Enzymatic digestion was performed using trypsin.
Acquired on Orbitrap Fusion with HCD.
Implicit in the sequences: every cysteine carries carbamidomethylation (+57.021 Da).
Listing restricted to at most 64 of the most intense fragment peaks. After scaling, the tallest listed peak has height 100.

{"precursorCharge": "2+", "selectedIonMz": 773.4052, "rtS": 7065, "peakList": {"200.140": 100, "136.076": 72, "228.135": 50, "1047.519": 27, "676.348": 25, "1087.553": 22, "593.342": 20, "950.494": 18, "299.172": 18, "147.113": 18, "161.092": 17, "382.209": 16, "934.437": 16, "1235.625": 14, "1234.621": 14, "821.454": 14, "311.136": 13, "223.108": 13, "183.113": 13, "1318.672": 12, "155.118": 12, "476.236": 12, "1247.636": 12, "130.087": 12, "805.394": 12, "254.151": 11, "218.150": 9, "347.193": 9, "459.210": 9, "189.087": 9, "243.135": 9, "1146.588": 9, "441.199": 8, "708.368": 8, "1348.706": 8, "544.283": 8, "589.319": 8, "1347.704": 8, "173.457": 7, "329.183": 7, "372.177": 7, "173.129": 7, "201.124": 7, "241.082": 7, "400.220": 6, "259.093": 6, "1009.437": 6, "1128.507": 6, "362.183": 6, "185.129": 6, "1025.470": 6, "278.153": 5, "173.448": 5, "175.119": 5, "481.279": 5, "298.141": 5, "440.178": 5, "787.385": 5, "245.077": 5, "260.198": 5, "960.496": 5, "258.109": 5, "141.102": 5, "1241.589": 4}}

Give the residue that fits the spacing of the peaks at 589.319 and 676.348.
With a residue mass of 87.032, serine (S) matches the gap of 87.029.

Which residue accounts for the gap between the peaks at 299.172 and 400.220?
It works out to 101.048, which fits threonine (T) (residue mass 101.048).

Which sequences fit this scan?
NIATVLEESLEEAK
Conf.: near certain

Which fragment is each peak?
a2 at 200.14; b2 at 228.14; y9 at 1047.52; y6 at 676.35; b3 at 299.17; y1 at 147.11; b4-H2O at 382.21; y8 at 934.44; y12 at 1318.67; y4 at 476.24; y11 at 1247.64; y1-NH3 at 130.09; y7 at 805.39; y2 at 218.15; y3 at 347.19; y4-NH3 at 459.21; internal LE at 243.14; y10 at 1146.59; y5 at 589.32; y3-H2O at 329.18; internal LEE at 372.18; y2-NH3 at 201.12; internal EE-H2O at 241.08; b4 at 400.22; internal EE at 259.09; internal IA at 185.13; b5-H2O at 481.28; y7-H2O at 787.39

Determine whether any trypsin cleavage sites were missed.
Missed cleavages: none.